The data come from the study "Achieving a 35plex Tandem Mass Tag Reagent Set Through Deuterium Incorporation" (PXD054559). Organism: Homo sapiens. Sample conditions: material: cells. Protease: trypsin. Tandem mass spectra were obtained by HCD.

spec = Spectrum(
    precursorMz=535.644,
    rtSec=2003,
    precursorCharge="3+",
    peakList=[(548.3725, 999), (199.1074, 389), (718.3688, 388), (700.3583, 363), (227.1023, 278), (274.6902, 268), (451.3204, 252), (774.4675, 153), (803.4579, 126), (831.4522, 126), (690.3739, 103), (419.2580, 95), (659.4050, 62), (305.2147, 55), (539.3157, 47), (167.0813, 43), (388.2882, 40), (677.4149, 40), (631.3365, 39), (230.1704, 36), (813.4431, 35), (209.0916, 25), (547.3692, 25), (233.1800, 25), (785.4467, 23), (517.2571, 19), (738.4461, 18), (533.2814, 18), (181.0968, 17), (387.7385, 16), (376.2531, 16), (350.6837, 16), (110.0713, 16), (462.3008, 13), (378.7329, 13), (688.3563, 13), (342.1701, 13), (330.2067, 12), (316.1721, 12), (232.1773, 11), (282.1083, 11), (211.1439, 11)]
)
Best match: (tmtpro)-NDPSLPEPK(tmtpro)
Confidence: confident, 99%
Calculated mass: 1603.9067 Da; Cleavages seen: 7 of 8; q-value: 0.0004; Measured neutral mass: 1603.910 Da
Assigned peaks: 199.1074 = int PE-CO, 209.0916 = int PE-H2O, 211.1439 = int LP, 227.1023 = int PE, 274.6902 = y2++, 305.2147 = cleaved tag, 330.2067 = y3-H2O++, 378.7329 = y4-H2O++, 387.7385 = y4++, 419.2580 = b1, 451.3204 = y1, 517.2571 = b2-NH3, 548.3725 = y2, 631.3365 = b3, 659.4050 = y3-H2O, 677.4149 = y3, 690.3739 = a4, 700.3583 = b4-H2O, 718.3688 = b4, 774.4675 = y4, 803.4579 = a5, 813.4431 = b5-H2O, 831.4522 = b5